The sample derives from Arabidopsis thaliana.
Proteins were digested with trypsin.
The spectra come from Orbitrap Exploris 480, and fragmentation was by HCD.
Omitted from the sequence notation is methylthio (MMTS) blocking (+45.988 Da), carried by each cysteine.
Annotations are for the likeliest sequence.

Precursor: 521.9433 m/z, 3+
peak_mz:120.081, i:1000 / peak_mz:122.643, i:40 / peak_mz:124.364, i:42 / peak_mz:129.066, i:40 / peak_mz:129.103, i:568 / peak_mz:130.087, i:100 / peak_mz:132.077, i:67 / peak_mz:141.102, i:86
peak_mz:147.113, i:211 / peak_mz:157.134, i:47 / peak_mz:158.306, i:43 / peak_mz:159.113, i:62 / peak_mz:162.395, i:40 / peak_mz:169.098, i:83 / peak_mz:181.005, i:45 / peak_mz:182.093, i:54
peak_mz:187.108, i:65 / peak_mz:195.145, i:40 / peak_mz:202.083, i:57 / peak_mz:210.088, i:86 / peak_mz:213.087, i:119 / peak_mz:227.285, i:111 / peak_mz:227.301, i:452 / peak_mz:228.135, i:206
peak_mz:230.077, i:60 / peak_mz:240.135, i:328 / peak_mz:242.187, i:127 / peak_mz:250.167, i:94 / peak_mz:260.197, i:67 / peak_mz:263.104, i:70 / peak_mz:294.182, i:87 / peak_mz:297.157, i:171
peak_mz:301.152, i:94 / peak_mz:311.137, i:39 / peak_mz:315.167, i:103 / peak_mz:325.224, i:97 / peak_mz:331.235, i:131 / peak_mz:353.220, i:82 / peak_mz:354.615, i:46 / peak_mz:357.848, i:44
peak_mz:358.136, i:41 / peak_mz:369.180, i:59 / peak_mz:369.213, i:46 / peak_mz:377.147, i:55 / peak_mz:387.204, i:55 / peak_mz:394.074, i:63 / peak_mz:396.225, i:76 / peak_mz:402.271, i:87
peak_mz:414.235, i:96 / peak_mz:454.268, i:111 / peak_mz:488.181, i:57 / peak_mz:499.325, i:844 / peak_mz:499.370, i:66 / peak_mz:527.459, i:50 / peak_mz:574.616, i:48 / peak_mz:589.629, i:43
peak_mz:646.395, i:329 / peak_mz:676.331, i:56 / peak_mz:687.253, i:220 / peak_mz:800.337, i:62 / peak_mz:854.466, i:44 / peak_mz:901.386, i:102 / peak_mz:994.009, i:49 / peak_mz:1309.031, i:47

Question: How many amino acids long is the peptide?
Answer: Number of residues: 14.

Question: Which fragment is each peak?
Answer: y1 = 147.113 | y2 = 260.197 | y3 = 331.235 | y4 = 402.271 | y5 = 499.325 | y5^2+ = 250.167 | y6 = 646.395 | b2 = 228.135 | b3 = 315.167 | b4 = 414.235 | b6 = 676.331 | y1-H2O = 129.103 | y1-NH3 = 130.087 | y2-H2O = 242.187 | b3-H2O = 297.157 | b4-H2O = 396.225 | internal PA-CO = 141.102 | internal SV-CO = 159.113 | internal PA = 169.098 | internal SV = 187.108 | internal NS = 202.083 | internal DN = 230.077 | internal PAA = 240.135 | internal FD = 263.104 | internal NSV = 301.152 | internal PAAI = 353.220 | internal DNQ = 358.136 | internal FDN = 377.147 | internal FPAA = 387.204 | immonium F = 120.081

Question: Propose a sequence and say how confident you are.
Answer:
1. INSVFDNQFPAAIK [near certain]

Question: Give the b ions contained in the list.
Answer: b2, b3, b4 and b6.

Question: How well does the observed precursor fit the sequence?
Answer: m/z (calc) = 521.9437; error = -0.8 ppm.